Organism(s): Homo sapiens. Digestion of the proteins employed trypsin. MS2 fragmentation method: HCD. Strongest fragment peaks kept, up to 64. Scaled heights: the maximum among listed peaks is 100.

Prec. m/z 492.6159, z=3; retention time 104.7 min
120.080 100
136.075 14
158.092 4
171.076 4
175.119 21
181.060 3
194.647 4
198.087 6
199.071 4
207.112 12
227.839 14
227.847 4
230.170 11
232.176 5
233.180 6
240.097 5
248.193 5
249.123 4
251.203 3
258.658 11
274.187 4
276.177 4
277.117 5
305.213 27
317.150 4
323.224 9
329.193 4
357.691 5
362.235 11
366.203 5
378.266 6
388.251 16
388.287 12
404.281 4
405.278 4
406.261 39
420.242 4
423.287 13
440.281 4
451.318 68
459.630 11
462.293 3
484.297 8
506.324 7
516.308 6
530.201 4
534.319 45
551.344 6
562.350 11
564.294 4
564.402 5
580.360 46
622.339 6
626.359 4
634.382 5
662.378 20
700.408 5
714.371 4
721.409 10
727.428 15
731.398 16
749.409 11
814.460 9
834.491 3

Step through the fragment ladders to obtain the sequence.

The neutral mass is 1474.826 Da for the 3+ precursor at m/z 492.6159.

For the y series, read from the C-terminus and start from water plus a proton (19.018):
y1 451.318: +432.300 = K(+304.21)
y2 580.360: +129.042 = E
y3 727.428: +147.068 = F
y4 814.460: +87.032 = S
Interval from the last y ion to the full peptide (MH+): 661.37 = a gap, left open

b ladder, read from the N-terminal end, beginning with a proton (1.007):
b1 406.261: +405.254 = T with the terminal +304.21
b2 534.319: +128.058 = Q
b3 662.378: +128.059 = Q
b4 749.409: +87.031 = S
From the last b ion to the whole peptide (MH+ - H2O): 708.41 = a gap, left open

The match is the peptide [TMTpro]-TQQSFEK[TMTpro]. Its calculated mass is 1474.828 Da.

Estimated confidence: confident, 99%
Annotation: {"imm(F)": 120.08, "y1": 451.32, "y2": 580.36, "b2": 534.32, "b1": 406.26, "intact tag": 305.21, "b3": 662.38, "b4-H2O": 731.40, "y3": 727.43, "y2-H2O": 562.35, "b4": 749.41, "a4": 721.41, "y4": 814.46, "a2": 506.32, "b2-H2O": 516.31, "a1": 378.27, "a3": 634.38, "int FE": 277.12, "int FE-CO": 249.12}